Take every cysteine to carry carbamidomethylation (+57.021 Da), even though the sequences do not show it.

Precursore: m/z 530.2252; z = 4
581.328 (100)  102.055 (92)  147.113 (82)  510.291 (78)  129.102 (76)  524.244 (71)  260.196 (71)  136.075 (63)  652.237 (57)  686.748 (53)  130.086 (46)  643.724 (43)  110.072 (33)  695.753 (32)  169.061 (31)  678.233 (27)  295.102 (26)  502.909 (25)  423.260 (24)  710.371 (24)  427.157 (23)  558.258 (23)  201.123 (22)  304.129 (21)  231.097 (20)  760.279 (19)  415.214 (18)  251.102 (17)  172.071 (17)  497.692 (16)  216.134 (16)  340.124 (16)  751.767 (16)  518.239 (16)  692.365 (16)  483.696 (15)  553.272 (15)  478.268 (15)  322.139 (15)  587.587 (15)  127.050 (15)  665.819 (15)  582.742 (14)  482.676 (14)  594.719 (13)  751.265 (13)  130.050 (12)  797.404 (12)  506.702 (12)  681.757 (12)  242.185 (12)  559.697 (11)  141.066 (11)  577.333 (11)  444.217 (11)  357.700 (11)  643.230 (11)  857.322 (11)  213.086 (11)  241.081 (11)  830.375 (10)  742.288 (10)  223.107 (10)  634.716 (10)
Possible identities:
1) EGGNSGSGHGHGGDDSEASYLK, 0.90
Calculated monoisotopic mass: 2116.8682 Da | Cleavages seen: 8 of 21 | From protein: SS18 N-terminal domain-containing protein (AXG93_4118s1100, A0A176W0V8) | Protein's organism: Marchantia polymorpha
What each peak is: a1 at 102.055; H immonium at 110.072; y1-H2O at 129.102; y1-NH3 at 130.086; Y immonium at 136.075; y1 at 147.113; b2-H2O at 169.061; GN internal at 172.071; SY-CO internal at 223.107; y2-H2O at 242.185; SY internal at 251.102; y2 at 260.196; ASY-H2O internal at 304.129; ASY internal at 322.139; b4-H2O at 340.124; y3 at 423.260; b5-H2O at 427.157; y4 at 510.291; y5 at 581.328; y18³⁺ at 587.587; b14-H2O²⁺ at 594.719; b15-H2O²⁺ at 652.237; y6-H2O at 692.365; b16-H2O²⁺ at 695.753; y6 at 710.371; b17-H2O²⁺ at 760.279; y7 at 797.404

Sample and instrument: Derived from Marchantia polymorpha. The peptides result from digestion with trypsin. Fragmentation by HCD; spectra measured on Q Exactive Plus.